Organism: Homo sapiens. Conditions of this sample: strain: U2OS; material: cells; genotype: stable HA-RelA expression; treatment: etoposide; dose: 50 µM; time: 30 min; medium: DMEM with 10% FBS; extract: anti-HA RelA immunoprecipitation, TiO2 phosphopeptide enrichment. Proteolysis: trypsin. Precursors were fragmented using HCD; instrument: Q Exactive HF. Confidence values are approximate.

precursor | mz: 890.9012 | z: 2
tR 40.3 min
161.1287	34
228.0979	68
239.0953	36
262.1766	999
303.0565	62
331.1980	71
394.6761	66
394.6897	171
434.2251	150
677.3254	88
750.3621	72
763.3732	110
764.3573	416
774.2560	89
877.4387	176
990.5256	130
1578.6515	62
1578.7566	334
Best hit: unidentified
Neutral mass: 1779.788 Da